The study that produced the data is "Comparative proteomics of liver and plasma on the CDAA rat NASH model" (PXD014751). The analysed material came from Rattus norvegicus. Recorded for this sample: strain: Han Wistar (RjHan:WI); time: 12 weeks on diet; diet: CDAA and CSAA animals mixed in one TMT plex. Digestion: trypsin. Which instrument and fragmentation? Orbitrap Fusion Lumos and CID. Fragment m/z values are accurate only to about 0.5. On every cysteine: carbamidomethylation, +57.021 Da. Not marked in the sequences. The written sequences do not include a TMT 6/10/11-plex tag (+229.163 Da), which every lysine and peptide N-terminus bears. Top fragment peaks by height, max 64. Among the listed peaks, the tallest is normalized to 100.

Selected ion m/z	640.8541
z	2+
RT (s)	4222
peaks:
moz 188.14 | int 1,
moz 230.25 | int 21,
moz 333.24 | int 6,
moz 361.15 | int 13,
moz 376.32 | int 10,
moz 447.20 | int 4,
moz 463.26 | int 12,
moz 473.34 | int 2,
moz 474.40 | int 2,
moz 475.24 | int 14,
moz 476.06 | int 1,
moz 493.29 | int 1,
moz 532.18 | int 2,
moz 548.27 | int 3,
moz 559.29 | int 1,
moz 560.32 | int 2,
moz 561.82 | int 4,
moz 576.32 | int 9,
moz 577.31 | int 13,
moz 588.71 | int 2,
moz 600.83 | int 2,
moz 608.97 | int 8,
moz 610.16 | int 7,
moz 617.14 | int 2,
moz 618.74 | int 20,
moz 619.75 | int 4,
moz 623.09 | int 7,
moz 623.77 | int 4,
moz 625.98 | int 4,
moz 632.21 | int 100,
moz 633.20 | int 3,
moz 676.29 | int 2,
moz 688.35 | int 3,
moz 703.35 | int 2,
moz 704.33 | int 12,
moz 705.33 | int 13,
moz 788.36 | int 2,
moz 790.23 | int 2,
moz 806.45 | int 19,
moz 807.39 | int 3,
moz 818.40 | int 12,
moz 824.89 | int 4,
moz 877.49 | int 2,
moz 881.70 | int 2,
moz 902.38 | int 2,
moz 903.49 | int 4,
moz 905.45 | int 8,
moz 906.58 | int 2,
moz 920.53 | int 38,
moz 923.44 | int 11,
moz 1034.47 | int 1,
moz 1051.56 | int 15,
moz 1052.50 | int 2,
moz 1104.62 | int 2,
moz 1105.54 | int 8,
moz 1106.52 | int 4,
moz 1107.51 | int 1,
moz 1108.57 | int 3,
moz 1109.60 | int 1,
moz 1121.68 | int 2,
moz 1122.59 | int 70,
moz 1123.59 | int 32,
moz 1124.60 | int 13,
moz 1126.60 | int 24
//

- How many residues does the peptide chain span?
  7 residues in total.

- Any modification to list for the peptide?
  Negative.

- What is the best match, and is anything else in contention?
  * MNTQNSK	high

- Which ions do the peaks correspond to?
  y(1) = 376.32, y(2) = 463.26, y(3) = 577.31, y(4) = 705.33, y(5) = 806.45, y(6) = 920.53, b(1) = 361.15, b(2) = 475.24, b(3) = 576.32, b(4) = 704.33, b(5) = 818.40, b(6) = 905.45, y(4)-17 = 688.35, y(5)-18 = 788.36, y(6)-17 = 903.49, a(1) = 333.24, a(2) = 447.20, a(3) = 548.27, a(4) = 676.29, a(6) = 877.49, precursor-18(2+) = 632.21, b(2) 13C = 476.06, y(5) 13C = 807.39, b(6) 13C = 906.58

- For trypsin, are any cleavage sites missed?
  No.

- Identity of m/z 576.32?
  The ion observed at m/z 576.32 is b(3). It represents the first 3 residues (MNT), charge 1+.

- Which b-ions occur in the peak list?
  b1, b2, b3, b4, b5 and b6.